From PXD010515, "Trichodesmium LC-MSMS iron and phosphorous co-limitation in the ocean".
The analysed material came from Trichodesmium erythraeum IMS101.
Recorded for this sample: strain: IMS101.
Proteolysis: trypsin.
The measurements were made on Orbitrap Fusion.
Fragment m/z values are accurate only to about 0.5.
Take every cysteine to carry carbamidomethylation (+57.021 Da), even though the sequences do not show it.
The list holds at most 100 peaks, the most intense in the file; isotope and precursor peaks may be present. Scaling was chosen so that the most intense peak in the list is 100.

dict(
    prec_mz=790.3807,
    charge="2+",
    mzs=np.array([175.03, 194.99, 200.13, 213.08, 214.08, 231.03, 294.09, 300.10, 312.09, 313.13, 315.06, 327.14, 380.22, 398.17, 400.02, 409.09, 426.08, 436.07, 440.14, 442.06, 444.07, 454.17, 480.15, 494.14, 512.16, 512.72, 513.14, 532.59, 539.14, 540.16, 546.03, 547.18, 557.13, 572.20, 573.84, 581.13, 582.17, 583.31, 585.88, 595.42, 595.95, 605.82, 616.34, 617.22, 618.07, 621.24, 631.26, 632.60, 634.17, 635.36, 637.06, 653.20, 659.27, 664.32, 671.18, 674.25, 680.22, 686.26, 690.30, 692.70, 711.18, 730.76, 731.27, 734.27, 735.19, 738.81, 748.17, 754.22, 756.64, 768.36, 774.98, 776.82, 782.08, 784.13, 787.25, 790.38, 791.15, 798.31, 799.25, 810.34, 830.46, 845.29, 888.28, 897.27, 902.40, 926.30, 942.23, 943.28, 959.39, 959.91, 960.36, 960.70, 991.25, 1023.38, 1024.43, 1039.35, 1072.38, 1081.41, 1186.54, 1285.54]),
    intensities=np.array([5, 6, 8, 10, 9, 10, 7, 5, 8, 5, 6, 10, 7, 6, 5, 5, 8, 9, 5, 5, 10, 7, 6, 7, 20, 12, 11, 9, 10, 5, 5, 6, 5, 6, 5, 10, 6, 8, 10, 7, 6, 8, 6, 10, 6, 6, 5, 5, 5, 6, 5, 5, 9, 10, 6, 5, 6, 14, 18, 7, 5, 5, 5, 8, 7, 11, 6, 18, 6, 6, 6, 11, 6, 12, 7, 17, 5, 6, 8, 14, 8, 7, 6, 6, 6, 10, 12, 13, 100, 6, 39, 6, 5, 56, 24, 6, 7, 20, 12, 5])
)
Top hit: ETVNLPQTNFNM(+15.99)R
Reliability: almost certain, 99%
Modified residues: oxidation on M12; Calculated monoisotopic mass: 1578.7460 Da; Intensity explained: 21%; Backbone bonds with an ion: 8 of 12; Protein match: Isoleucine--tRNA ligase (ileS, Q10YK7); Neutral mass: 1578.747 Da
What each peak is: y1 +R = 175.03, y3 +NM(+15.99) = 436.07, y4 +F = 583.31, y6 +TN = 798.31, y7 +Q = 926.30, y8 +P = 1023.38, y8++ = 512.16, b2 +ET = 231.03, b4 +VN = 444.07, b5 +L = 557.13, y5-NH3 = 680.22, b2-H2O = 213.08, b3-H2O = 312.09, b4-H2O = 426.08, b5-H2O = 539.14, y8 13C = 1024.43